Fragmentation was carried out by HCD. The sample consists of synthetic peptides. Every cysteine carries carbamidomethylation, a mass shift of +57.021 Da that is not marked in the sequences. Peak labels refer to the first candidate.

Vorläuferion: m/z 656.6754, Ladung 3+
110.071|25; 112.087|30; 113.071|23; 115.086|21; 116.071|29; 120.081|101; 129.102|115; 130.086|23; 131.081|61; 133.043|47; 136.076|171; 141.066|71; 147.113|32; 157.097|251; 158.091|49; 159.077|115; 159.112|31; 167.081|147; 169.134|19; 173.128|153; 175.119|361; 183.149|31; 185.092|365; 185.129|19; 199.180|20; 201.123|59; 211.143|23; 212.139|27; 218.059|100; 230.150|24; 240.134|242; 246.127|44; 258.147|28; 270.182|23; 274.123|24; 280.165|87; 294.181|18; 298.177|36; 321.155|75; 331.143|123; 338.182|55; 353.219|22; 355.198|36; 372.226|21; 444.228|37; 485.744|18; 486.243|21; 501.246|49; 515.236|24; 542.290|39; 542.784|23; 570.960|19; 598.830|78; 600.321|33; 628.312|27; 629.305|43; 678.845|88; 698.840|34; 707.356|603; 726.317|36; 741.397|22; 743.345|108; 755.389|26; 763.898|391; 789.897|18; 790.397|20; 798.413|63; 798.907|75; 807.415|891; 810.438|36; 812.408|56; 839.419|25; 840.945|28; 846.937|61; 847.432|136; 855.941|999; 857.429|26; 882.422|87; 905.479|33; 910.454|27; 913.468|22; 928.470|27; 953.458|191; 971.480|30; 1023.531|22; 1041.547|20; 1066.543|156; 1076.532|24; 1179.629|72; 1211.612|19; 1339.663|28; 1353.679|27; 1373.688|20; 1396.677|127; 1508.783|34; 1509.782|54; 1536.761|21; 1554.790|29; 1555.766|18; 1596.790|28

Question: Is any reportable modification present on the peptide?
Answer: The answer is no.

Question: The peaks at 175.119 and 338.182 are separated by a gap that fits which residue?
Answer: Subtraction gives 163.063, which matches the residue mass of tyrosine (Y) (163.063).

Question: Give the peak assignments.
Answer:
y1 175.119
y2 338.182
y3 501.246
y4 629.305
y5 743.345
y7(2+) 485.744
y8(2+) 542.290
y9(2+) 598.830
y10(2+) 678.845
y11(2+) 707.356
y12(2+) 763.898
y13(2+) 807.415
y14(2+) 855.941
y14(3+) 570.960
y15(2+) 905.479
b2 159.077
b3 258.147
b4 355.198
y1-NH3 158.091
y2-NH3 321.155
y5-NH3 726.317
y6-NH3 882.422
y7-NH3 953.458
y8-NH3 1066.543
y9-NH3 1179.629
y10-NH3 1339.663
y11-NH3 1396.677
y11-NH3(2+) 698.840
y12-NH3(2+) 755.389
y13-NH3 1596.790
y13-H2O(2+) 798.413
y13-NH3(2+) 798.907
y14-H2O(2+) 846.937
y14-NH3(2+) 847.432
b2-H2O 141.066
b3-H2O 240.134
a2 131.081
a3 230.150
internal-PS-CO 157.097
internal-PS-H2O 167.081
internal-SI-CO 173.128
internal-PS 185.092
internal-LA 185.129
internal-SI 201.123
internal-GC 218.059
internal-CL-CO 246.127
internal-CL 274.123
internal-PSI-H2O 280.165
internal-PSI 298.177
internal-IGC 331.143
internal-IGCL 444.228
internal-PSIGCL 628.312
immonium R-NH3 112.087
immonium C(cam) 133.043
immonium Y 136.076
y7(2+) M+1 486.243

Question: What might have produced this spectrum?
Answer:
* ASVPSIGCLLARNQYYR 99%